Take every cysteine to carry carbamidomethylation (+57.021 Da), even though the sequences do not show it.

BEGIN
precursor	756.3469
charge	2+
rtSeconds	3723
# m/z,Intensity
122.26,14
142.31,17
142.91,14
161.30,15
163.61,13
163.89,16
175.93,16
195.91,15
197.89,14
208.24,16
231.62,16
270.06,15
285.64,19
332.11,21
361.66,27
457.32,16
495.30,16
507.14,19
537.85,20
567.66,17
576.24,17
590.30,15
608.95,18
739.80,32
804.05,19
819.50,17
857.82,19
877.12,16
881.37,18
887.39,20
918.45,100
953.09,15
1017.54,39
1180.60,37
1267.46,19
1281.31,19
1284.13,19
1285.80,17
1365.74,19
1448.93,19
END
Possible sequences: {"ESDYVTKQNAEK[Succinyl]": "45%", "ESDYVTK[Succinyl]QNAEK": "15%"}
Observed mass: 1510.679 Da
Assignments (best match):
  332.11 b3
  576.24 b5-H2O
  918.45 y7
  1180.60 y9

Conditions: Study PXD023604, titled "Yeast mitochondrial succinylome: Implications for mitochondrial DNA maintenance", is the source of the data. Source species: Saccharomyces cerevisiae. Conditions of this sample: material: mitochondria (mitoplasts); genotype: wild type; extract: anti-succinyllysine enrichment. Cleavage enzyme: trypsin. Recorded with HCD fragmentation (instrument: LTQ Orbitrap Elite).